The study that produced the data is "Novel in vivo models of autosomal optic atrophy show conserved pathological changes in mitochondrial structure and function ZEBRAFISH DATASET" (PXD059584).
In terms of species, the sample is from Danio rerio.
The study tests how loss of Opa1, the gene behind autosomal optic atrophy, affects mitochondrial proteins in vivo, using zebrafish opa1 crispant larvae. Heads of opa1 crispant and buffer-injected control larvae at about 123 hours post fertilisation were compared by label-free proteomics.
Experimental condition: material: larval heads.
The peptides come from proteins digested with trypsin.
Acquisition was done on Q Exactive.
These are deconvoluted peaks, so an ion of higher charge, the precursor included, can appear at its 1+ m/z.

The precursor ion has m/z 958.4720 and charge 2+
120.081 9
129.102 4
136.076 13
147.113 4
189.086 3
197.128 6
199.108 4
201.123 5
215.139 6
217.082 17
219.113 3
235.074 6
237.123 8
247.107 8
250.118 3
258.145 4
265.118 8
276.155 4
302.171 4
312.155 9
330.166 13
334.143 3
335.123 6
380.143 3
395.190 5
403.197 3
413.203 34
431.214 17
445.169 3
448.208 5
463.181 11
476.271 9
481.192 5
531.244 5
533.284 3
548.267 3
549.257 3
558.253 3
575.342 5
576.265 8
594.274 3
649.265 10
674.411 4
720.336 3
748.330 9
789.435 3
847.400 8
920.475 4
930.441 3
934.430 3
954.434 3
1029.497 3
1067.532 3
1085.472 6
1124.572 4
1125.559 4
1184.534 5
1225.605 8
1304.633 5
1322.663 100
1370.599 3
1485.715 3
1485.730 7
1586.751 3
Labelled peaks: y1+ 147.11, y2+ 276.16, y4+ 476.27, y5+ 575.34, y6+ 674.41, y7+ 789.44, y8+ 920.48, y10+ 1124.57, y11+ 1225.61, y12+ 1322.66, y13+ 1485.73, b2+ 217.08, b3+ 330.17, b4+ 431.21, b5+ 594.27, y1-H2O+ 129.10, y2-H2O+ 258.15, b3-H2O+ 312.16, b4-H2O+ 413.20, b5-H2O+ 576.27, a2+ 189.09, a3+ 302.17, int(IT-H2O) 197.13, int(PT) 199.11, int(SI) 201.12, int(IT) 215.14, int(TY-CO) 237.12, int(TY-H2O) 247.11, int(TY) 265.12, int(PTGF) 403.20, int(PTGFMD) 649.27, imm(F) 120.08, imm(Y) 136.08
Peptide call: TDITYPTGFMDVVSIEK
How sure: 0.99
Mods: none
Theoretical neutral mass: 1914.9285 Da
Explained intensity: 72%
Bonds covered: 13 of 16
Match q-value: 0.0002
Source protein: Small ribosomal subunit protein eS4 (rps4x, Q642H9)